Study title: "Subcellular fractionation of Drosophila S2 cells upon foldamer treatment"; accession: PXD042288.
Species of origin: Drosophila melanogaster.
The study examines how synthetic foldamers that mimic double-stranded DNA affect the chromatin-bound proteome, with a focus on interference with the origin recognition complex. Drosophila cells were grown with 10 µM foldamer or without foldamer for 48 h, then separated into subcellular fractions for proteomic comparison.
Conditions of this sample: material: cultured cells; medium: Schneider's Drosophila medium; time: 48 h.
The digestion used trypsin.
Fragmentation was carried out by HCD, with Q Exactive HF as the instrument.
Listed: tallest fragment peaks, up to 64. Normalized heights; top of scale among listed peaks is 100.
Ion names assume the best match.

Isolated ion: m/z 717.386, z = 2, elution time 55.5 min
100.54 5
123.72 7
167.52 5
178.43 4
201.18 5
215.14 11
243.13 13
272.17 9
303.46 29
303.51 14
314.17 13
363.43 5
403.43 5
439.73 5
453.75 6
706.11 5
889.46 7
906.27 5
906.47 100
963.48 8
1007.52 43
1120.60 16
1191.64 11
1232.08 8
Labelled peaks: 906.47: y8; 453.75: y8++; 1007.52: y9 +T; 1120.60: y10 +L; 1191.64: y11 +A; 243.13: b2 +EL; 314.17: b3 +A; 215.14: a2
Rank 1: ELALTPSVVSFDR
How sure: good, 90%
Monoisotopic mass: 1432.7562 Da | Matched intensity: 63% | Protein match: Glycine--tRNA ligase (GlyRS, Q9VUK8) | Position in protein: 141-153 | Protein's organism: Drosophila melanogaster